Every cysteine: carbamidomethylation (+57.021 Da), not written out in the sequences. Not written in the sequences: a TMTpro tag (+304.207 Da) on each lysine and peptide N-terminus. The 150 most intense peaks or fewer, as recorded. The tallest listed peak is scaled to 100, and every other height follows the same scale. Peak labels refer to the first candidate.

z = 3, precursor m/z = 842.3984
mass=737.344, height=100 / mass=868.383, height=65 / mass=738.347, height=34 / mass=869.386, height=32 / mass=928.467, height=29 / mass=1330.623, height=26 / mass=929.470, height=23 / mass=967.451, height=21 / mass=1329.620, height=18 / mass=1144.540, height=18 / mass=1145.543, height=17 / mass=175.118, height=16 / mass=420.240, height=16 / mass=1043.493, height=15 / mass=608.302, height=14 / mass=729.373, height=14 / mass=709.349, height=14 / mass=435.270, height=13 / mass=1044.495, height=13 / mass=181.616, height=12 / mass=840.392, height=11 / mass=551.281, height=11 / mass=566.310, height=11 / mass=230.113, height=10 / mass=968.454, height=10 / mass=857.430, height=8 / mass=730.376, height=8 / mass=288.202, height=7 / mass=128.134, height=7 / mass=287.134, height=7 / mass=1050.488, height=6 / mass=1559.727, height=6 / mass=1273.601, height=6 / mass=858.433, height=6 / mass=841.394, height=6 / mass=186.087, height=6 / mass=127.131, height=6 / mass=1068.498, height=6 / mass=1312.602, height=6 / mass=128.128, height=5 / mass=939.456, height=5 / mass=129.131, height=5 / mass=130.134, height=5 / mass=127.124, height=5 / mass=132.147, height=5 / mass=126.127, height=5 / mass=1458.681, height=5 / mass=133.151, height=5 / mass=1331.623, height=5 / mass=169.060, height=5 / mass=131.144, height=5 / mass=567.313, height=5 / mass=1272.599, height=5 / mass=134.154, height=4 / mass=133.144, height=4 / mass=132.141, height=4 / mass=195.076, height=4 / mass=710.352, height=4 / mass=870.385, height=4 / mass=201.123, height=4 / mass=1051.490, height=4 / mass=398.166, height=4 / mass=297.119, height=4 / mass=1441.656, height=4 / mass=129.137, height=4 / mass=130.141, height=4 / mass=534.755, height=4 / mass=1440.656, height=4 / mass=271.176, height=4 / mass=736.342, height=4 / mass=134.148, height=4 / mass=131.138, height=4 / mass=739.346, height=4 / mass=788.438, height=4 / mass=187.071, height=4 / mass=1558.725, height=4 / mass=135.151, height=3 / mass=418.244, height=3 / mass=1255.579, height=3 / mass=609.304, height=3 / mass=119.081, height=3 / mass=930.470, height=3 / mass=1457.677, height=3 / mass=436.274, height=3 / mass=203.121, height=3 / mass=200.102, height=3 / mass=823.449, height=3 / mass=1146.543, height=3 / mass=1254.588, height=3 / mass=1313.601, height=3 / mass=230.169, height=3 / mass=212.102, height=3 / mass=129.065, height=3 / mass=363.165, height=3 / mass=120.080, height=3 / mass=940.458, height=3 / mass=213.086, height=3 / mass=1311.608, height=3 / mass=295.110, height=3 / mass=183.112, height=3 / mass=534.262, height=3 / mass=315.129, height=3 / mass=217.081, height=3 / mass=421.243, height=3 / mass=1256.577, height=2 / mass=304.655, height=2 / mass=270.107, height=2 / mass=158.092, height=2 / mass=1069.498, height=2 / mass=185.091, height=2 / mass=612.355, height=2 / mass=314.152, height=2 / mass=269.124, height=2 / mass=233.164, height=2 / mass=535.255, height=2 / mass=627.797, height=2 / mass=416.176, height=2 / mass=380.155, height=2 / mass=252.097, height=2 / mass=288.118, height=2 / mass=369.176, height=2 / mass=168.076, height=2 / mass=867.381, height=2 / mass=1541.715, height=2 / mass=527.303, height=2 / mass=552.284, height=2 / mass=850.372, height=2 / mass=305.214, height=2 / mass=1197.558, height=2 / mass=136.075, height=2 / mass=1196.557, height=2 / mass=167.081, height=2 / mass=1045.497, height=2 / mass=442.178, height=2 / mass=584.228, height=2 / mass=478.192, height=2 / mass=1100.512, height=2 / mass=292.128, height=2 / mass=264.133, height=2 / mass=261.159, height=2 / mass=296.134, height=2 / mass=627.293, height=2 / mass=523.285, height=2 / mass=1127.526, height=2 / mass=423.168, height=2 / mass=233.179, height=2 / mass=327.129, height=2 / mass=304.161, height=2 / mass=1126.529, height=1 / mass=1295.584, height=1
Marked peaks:
y1 +R 175.118
y2 +L 288.202
y3 +F 435.270
y4 +M 566.310
y5 +Y 729.373
y6 +Q 857.430
y7 +A 928.467
y8 +D 1043.493
y9 +T 1144.540
y10 +Q 1272.599
y11 +G 1329.620
y12 +Q 1457.677
y13 +T 1558.725
b1 +D 420.240
b2 +M 551.281
b3 +G 608.302
b4 +E 737.344
b5 +M 868.383
b6 +V 967.451
b7 +T 1068.498
b8 +Q 1196.557
y1-NH3 158.092
y2-NH3 271.176
y3-NH3 418.244
y9-H2O 1126.529
y10-H2O 1254.588
y10-NH3 1255.579
y10-H2O 2+ 627.797
y11-H2O 1311.608
y11-NH3 1312.602
y12-NH3 1440.656
b5-H2O 850.372
b7-H2O 1050.488
a2 523.285
a4 709.349
a5 840.392
a6 939.456
internal GE-H2O 169.060
internal VT-H2O 183.112
internal QG 186.087
internal GE 187.071
internal AQ 200.102
internal VT 201.123
internal TQ-H2O 212.102
internal TD 217.081
internal TQ 230.113
internal FL-CO 233.164
internal FL 261.159
internal QY-CO 264.133
internal TQG-H2O 269.124
internal TDA-H2O 270.107
internal TQG 287.134
internal TDA 288.118
internal QY 292.128
internal YM 295.110
internal DAQ 315.129
internal AQY 363.165
internal QTDA 416.176
internal QYM 423.168
internal YMF 442.178
internal DAQY 478.192
immonium F 120.080
immonium Y 136.075
intact tag 305.214
reporter ion 126.127
reporter ion 127.124
reporter ion 127.131
reporter ion 128.128
reporter ion 128.134
reporter ion 129.131
reporter ion 129.137
reporter ion 130.134
reporter ion 130.141
reporter ion 131.138
reporter ion 131.144
reporter ion 132.141
reporter ion 132.147
reporter ion 133.144
reporter ion 133.151
reporter ion 134.148
reporter ion 134.154
reporter ion 135.151
b1 13C 421.243
y3 13C 436.274
b2 13C 552.284
y4 13C 567.313
b3 13C 609.304
a4 13C 710.352
y5 13C 730.376
b4 13C 738.347
b4 13C2 739.346
a5 13C 841.394
y6 13C 858.433
b5 13C 869.386
b5 13C2 870.385
y7 13C 929.470
y7 13C2 930.470
a6 13C 940.458
b6 13C 968.454
y8 13C 1044.495
y8 13C2 1045.497
b7-H2O 13C 1051.490
b7 13C 1069.498
y9-H2O 13C 1127.526
y9 13C 1145.543
y9 13C2 1146.543
b8 13C 1197.558
y10-NH3 13C 1256.577
y10 13C 1273.601
y11-NH3 13C 1313.601
y11 13C 1330.623
y11 13C2 1331.623
y12-NH3 13C 1441.656
y12 13C 1458.681
y13 13C 1559.727
Sequence: DMGEMVTQGQTDAQYMFLR (0.99)
Calculated monoisotopic mass: 2524.1721 Da
Mass error: +0.5 ppm
Share of listed intensity explained: 90%
Protein: Spectrin beta chain, non-erythrocytic 1 (SPTBN1, Q01082)
Residues: 1123-1141
Species: Homo sapiens
Stretches of unproven order: none

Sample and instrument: Species sampled: Homo sapiens. Proteolytic enzyme: trypsin. Measured on Orbitrap Eclipse (HCD).